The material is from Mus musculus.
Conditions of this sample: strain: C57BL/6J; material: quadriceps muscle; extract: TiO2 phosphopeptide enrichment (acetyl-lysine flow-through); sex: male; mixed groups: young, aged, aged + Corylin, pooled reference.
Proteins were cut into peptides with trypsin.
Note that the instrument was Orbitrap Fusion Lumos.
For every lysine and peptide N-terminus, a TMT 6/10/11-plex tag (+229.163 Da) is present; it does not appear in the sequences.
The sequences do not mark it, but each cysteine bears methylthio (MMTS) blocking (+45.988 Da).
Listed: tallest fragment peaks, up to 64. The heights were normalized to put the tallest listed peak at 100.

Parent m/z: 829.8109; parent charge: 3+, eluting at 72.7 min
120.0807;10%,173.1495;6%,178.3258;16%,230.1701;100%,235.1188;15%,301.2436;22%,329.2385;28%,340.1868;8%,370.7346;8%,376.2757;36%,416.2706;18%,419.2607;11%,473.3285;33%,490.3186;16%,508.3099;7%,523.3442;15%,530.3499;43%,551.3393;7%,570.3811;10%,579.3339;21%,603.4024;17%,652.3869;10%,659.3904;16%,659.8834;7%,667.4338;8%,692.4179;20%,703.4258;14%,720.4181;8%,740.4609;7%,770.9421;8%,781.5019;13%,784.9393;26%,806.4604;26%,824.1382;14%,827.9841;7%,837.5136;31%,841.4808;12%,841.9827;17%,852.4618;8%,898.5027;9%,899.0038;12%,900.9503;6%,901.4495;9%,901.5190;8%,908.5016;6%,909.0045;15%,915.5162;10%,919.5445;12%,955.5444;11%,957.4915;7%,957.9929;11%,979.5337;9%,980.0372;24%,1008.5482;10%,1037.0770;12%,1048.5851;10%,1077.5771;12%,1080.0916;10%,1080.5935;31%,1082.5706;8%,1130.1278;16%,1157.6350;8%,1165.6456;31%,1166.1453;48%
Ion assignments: {"y(1)": 376.2757, "y(2)": 473.3285, "y(3)": 530.3499, "y(4)": 659.3904, "y(5)": 806.4604, "y(6)": 919.5445, "y(7)": 1048.5851, "y(8)^2": 703.4258, "y(11)^2": 898.5027, "y(14)^2": 1080.0916, "b(1)": 329.2385, "b(2)": 416.2706, "b(3)": 579.3339, "b(4)": 692.4179, "b(7)": 1082.5706, "b(8)^2": 720.4181, "b(9)^2": 784.9393, "b(10)^2": 841.4808, "b(12)^2": 979.5337, "a(1)": 301.2436, "a(3)": 551.3393, "precursor-17^3": 824.1382, "Imm-F": 120.0807, "tag ion": 230.1701, "b(10)^2 13C": 841.9827, "y(11)^2 13C": 899.0038}
Top candidate: VSYIFNEKEIFEGPK, confident, 99%
PTMs: only the fixed ones; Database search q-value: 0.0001; Protein match: Myomesin-1 (Myom1, Q62234)